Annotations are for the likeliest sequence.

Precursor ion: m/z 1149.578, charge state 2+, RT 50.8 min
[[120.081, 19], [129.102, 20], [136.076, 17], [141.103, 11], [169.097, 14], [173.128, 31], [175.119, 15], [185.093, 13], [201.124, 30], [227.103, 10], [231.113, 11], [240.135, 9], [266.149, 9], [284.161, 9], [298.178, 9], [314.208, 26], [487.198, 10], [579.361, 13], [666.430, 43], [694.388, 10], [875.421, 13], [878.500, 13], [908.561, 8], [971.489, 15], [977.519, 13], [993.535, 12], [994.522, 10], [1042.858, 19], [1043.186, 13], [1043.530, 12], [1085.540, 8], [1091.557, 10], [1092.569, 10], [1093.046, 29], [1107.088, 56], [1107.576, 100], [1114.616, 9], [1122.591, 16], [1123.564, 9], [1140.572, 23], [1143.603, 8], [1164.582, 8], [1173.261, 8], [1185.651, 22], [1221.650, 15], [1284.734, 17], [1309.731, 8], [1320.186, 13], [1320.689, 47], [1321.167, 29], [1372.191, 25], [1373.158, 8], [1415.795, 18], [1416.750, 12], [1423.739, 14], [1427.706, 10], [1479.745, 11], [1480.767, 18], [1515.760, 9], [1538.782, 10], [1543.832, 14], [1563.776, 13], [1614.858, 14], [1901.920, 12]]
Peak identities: 579.36 (y4) | 694.39 (y5) | 878.50 (y7) | 993.54 (y8) | 1122.59 (y9) | 1221.65 (y10) | 1423.74 (y12) | 1538.78 (y13) | 1901.92 (y16) | 1093.05 (y19²⁺) | 298.18 (b3) | 875.42 (b8) | 129.10 (y1-H2O) | 1140.57 (precursor-H2O²⁺) | 266.15 (int PSV-H2O) | 284.16 (int PSV) | 120.08 (immonium F) | 136.08 (immonium Y)
Top hit: IPSVSFEDTTVEDAIDYLRK (prob. 99%)
Formula: C102H160N24O36; Monoisotopic mass: 2297.1427 Da; Intensity explained: 24%; Backbone bonds with an ion: 11 of 19; Source protein: Type II and III secretion system protein (Amuc_1098, B2UR39); Position in protein: 292-311; Protein's organism: Akkermansia muciniphila; Precursor neutral mass: 2297.141 Da

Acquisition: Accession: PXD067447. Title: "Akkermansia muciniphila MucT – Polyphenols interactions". Species sampled: Akkermansia muciniphila ATCC BAA-835. Conditions of this sample: strain: MucT (ATCC BAA-835); material: cells; medium: basal medium; treatment: vehicle control; time: 21 h. Digested with trypsin. The instrument in this experiment was Orbitrap Exploris 480; ions were fragmented by HCD.